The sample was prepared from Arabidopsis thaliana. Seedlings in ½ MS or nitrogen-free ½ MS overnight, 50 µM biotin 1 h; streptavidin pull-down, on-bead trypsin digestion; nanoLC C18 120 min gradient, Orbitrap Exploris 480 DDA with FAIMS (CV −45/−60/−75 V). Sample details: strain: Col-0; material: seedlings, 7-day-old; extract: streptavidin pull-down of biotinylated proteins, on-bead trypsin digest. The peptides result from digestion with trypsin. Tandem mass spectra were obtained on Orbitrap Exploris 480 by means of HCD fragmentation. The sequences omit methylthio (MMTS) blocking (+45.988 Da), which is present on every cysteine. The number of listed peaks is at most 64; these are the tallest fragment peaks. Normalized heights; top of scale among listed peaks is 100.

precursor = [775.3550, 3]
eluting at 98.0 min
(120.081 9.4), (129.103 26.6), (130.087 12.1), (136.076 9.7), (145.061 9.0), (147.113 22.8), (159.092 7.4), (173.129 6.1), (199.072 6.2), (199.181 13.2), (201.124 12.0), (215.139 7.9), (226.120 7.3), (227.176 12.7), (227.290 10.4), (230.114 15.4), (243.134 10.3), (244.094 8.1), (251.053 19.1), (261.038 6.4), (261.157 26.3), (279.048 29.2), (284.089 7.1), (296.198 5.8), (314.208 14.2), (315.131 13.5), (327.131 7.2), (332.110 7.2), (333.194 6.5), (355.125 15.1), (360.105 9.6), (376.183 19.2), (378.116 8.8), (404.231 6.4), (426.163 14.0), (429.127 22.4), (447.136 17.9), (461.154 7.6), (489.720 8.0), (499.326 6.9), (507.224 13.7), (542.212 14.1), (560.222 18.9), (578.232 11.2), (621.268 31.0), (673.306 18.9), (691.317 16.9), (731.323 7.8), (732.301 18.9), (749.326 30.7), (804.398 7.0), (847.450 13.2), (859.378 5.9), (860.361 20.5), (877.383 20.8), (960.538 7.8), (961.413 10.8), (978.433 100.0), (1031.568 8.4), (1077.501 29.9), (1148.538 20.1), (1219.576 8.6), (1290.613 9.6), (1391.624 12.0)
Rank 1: ECVSLLLEN[+0.9840]GAAVTQQNMDNK
P(correct): 0.95
PTMs: deamidation on N9; Molecular formula: C94H158N26O36S3; Precursor mass error: -2.7 ppm; Stretches of unproven order: E1-C2, S4-L5, N9-G10
Peak labels: 129.103 (y1-H2O) | 130.087 (y1-NH3) | 147.113 (y1) | 173.129 (internal-SL-CO) | 199.181 (internal-LL-CO) | 201.124 (internal-SL) | 215.139 (internal-LE-CO) | 227.176 (internal-LL) | 230.114 (internal-TQ) | 243.134 (internal-LE) | 244.094 (internal-N[+0.9840]GA) | 251.053 (a2) | 261.038 (b2-H2O) | 261.157 (y2) | 279.048 (b2) | 296.198 (internal-SLL-H2O) | 314.208 (internal-SLL) | 315.131 (internal-N[+0.9840]GAA) | 360.105 (b3-H2O) | 376.183 (y3) | 378.116 (b3) | 447.136 (b4-H2O) | 489.720 (y8++) | 507.224 (y4) | 560.222 (b5-H2O) | 578.232 (b5) | 621.268 (y5) | 673.306 (b6-H2O) | 691.317 (b6) | 732.301 (y6-NH3) | 749.326 (y6) | 804.398 (b7) | 859.378 (y7-H2O) | 860.361 (y7-NH3) | 877.383 (y7) | 961.413 (y8-NH3) | 978.433 (y8) | 1077.501 (y9) | 1148.538 (y10) | 1219.576 (y11) | 1391.624 (y13)